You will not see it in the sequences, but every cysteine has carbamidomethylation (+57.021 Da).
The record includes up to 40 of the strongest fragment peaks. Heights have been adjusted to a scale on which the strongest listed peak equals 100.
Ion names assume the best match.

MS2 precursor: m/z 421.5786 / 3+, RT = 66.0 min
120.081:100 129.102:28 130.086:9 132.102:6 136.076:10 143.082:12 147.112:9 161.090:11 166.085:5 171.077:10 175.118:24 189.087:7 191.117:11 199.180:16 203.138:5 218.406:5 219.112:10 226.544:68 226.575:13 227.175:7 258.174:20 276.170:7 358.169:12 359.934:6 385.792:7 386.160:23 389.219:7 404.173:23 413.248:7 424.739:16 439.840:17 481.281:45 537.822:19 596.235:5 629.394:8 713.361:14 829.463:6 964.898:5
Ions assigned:
120.08  immonium F
161.09  a2
171.08  b2-H2O
175.12  y1
189.09  b2
191.12  internal-AF-CO
199.18  internal-LL-CO
219.11  internal-AF
227.18  internal-LL
258.17  y4^2
389.22  y6^2
424.74  y7^2
481.28  y8^2
537.82  y9^2
Hits: {"STLLAFDIARR": "high"}
Modifications: none
Formula: C56H95N17O16
Monoisotopic mass: 1261.7143 Da
Error: -0.2 ppm
Share of listed intensity explained: 49%
Bond coverage: 6 of 10
Organism: Fervidobacterium changbaicum
Measured neutral mass: 1261.714 Da

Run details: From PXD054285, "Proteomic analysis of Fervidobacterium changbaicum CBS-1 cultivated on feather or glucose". The biological source of the sample is Fervidobacterium changbaicum. The enzyme used for digestion was trypsin. Acquired on Orbitrap Exploris 480.